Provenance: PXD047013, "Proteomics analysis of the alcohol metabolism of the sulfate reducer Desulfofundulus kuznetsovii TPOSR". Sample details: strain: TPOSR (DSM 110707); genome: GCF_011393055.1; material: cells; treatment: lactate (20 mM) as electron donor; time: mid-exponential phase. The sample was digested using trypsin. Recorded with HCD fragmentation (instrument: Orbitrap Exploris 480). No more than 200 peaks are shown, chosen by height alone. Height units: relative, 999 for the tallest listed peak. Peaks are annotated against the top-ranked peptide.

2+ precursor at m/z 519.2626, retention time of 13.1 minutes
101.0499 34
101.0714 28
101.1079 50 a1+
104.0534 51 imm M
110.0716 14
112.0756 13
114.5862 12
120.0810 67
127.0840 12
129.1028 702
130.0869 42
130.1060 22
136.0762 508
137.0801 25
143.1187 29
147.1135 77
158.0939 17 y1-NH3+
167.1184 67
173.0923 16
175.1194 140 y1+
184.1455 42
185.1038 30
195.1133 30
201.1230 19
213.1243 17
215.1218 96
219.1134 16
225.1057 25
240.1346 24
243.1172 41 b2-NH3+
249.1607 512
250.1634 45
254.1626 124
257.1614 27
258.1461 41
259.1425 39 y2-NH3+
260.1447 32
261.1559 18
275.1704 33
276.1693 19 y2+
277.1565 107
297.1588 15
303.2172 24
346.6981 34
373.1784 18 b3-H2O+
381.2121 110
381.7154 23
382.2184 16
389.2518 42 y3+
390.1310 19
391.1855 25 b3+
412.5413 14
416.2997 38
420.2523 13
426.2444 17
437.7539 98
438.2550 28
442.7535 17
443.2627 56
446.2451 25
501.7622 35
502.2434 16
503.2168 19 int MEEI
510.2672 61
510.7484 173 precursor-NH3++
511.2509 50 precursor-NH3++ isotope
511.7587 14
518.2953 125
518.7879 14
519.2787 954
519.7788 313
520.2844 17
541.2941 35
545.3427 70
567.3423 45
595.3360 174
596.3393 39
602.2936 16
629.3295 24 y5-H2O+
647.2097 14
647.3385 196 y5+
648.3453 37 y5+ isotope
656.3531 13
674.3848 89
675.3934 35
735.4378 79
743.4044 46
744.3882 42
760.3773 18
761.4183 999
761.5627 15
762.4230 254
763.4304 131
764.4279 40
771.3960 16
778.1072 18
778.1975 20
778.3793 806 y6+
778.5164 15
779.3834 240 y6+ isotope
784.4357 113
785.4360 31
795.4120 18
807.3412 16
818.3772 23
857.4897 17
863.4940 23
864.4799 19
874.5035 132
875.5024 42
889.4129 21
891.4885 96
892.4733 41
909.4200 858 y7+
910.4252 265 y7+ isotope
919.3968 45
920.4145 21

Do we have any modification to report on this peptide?
Modifications to report: none.

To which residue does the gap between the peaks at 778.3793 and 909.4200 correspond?
The gap equals 131.0407 and corresponds to methionine (M), which has a residue mass of 131.0405.

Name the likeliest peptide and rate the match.
KMMEEITR, 99%
Probable second peptide in the scan: YLSEEIKR/2 at m/z 519.29, with b2+ = 277.16 | y2+ = 303.22 | y3+ = 416.30 | y4+ = 545.34 | y5+ = 674.38 | y6+ = 761.42 | y7+ = 874.50